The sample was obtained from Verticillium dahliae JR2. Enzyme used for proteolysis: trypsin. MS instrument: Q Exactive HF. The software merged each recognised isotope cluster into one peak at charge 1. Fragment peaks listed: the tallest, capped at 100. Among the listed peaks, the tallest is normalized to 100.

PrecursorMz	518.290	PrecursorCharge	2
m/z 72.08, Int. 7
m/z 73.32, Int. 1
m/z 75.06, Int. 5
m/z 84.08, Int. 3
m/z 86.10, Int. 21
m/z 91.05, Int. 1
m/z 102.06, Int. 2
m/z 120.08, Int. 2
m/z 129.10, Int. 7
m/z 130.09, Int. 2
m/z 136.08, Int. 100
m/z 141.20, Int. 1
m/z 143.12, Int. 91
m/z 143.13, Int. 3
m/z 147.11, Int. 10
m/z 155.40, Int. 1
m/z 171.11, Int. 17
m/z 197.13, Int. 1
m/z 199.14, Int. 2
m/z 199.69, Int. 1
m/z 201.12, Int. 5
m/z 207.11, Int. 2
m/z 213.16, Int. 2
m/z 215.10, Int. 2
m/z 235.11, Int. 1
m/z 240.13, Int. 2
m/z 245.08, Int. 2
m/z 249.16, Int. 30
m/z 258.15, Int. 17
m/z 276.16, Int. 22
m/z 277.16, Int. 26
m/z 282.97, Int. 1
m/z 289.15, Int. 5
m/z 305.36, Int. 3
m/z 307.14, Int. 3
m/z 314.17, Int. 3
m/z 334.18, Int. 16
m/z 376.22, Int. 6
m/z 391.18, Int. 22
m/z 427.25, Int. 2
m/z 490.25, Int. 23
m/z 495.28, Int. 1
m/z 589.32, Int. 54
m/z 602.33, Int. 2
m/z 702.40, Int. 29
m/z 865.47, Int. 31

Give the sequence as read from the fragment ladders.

Since the precursor at m/z 518.290 has charge 2+, its neutral mass is 1034.565 Da.

We read the y series from the C-terminus, starting from water plus a proton (19.018):
y1 147.11: +128.09 = K
y2 276.16: +129.05 = E
y3 391.18: +115.02 = D
y4 490.25: +99.07 = V
y5 589.32: +99.07 = V
y6 702.40: +113.08 = L/I
y7 865.47: +163.07 = Y
Remaining mass between the last y ion and MH+: 170.10 = tentatively A + V, or G + L/I, order unknown

b series, read from the N-terminus, starting from a proton (1.007):
b2 171.11: +170.10 = tentatively A + V, or G + L/I, order unknown
b3 334.18: +163.07 = Y

From these steps alone: <170.10>YLVVDEK. Read L as L or I.

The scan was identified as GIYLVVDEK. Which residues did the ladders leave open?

The gap of 170.10 is GI, calculated 170.106.
Its calculated mass is 1034.565 Da, and the precursor gives 1034.565.

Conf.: 0.99
Matched peaks: imm. V (72.08), imm. K-NH3 (84.08), imm. L/I (86.10), imm. E (102.06), y1-H2O (129.10), y1-NH3 (130.09), imm. Y (136.08), a2 (143.12), y1 (147.11), b2 (171.11), int. VV (199.14), int. LV (213.16), int. VD (215.10), int. DE (245.08), int. IY-CO (249.16), y2-H2O (258.15), y2 (276.16), int. IY (277.16), int. VVD (314.17), b3 (334.18), int. YLV (376.22), y3 (391.18), int. LVVD (427.25), y4 (490.25), y5 (589.32), y6 (702.40), y7 (865.47)